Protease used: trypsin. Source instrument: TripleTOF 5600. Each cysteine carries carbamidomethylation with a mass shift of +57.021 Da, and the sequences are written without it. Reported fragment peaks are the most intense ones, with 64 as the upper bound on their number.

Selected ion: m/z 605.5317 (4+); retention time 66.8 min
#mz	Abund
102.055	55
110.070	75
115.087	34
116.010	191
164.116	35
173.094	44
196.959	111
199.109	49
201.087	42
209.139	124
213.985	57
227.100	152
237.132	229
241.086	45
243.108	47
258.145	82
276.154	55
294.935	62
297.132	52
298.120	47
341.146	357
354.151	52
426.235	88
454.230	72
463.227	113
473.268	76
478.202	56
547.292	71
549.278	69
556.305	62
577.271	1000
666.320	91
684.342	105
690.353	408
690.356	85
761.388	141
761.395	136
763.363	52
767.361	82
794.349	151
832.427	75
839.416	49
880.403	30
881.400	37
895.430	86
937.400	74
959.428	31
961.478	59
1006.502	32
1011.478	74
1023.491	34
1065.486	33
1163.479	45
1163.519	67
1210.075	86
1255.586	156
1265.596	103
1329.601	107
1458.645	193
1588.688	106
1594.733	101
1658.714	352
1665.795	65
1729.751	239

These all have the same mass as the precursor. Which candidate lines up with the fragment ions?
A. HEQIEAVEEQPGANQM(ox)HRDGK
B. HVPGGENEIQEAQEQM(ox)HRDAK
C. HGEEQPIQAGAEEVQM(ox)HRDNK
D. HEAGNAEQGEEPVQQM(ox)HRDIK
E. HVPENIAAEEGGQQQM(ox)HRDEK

It is E, HVPENIAAEEGGQQQM(ox)HRDEK. How many b and y ions match? 1 for A, 2 for B, 0 for C, 1 for D and 16 for E.

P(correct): 99%
Peak annotations: 577.271 = b5 | 341.146 = internal PEN | 1658.714 = y14 | 1729.751 = y15 | 237.132 = b2 | 1458.645 = y12 | 227.100 = internal PE | 794.349 = y13++ | 761.395 = b7 | 209.139 = a2 | 463.227 = b4 | 1329.601 = y11 | 684.342 = y5 | 1265.596 = y11-CH4SO | 666.320 = y5-H2O | 690.356 = b6 | 258.145 = y2-H2O | 110.070 = H immonium | 832.427 = b8 | 454.230 = internal PENI | 547.292 = y4 | 549.278 = a5 | 961.478 = b9 | 276.154 = y2 | 102.055 = E immonium | 199.109 = internal PE-CO | 243.108 = internal GGQ | 173.094 = internal AE-CO | 201.087 = internal AE | 1023.491 = y8-CH4SO | 959.428 = y7